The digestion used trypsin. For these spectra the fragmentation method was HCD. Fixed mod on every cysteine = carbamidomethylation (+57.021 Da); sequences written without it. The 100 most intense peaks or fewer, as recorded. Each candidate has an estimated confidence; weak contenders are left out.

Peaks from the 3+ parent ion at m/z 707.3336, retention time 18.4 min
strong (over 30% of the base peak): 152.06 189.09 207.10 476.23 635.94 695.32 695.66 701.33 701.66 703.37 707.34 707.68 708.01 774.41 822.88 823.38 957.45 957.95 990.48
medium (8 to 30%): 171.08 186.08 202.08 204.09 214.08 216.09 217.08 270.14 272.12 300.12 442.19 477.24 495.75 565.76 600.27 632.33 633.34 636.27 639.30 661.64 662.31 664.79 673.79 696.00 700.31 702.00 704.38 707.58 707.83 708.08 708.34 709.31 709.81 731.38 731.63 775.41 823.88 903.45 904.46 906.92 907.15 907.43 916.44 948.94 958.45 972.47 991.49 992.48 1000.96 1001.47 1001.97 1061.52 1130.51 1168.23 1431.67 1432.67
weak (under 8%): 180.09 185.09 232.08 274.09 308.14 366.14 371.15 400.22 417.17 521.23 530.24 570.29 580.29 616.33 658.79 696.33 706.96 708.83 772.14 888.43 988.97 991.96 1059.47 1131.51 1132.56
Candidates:
* GSSGGSGAKPSDAASEAARPATST [very strong, 99%]
Elemental formula: C83H138N28O37
Precursor error: +0.6 ppm
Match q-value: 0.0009
Peptide ends: one end was not made by the enzyme
Residues whose order the peaks leave open: G1-G4, G5-K9, P10-D12, P20-A21
Assigned peaks: 185.09 (int. PS), 189.09 (y2-H2O), 202.08 (int. SGG), 207.10 (y2), 214.08 (b3-H2O), 217.08 (int. SE), 270.14 (int. PAT), 272.12 (int. EAA), 300.12 (int. PSD), 308.14 (y3), 371.15 (int. PSDA), 442.19 (int. PSDAA), 476.23 (y5), 477.24 (y5+i), 495.75 (y10^2), 521.23 (b13-H2O^2), 530.24 (b13^2), 565.76 (b14^2), 600.27 (b15-H2O^2), 632.33 (y6), 633.34 (y6+i), 664.79 (b16-H2O^2), 673.79 (b16^2), 700.31 (b17-H2O^2), 701.33 (precursor-H2O^3), 701.66 (precursor-H2O^3+i), 702.00 (precursor-H2O^3+2i), 703.37 (y7), 704.38 (y7+i), 709.31 (b17^2), 709.81 (b17^2+i), 774.41 (y8), 775.41 (y8+i), 822.88 (b19^2), 823.38 (b19^2+i), 823.88 (b19^2+2i), 903.45 (y9), 904.46 (y9+i), 906.92 (b21^2), 907.43 (b21^2+i), 916.44 (y20^2), 948.94 (b22-NH3^2), 957.45 (b22^2), 957.95 (b22^2+i), 958.45 (b22^2+2i), 972.47 (y10-H2O), 990.48 (y10), 991.49 (y10+i), 991.96 (b23-H2O^2), 1000.96 (b23^2), 1001.47 (b23^2+i), 1001.97 (b23^2+2i), 1059.47 (b13), 1061.52 (y11), 1130.51 (b14), 1131.51 (b14+i), 1132.56 (y12), 1431.67 (y15), 1432.67 (y15+i)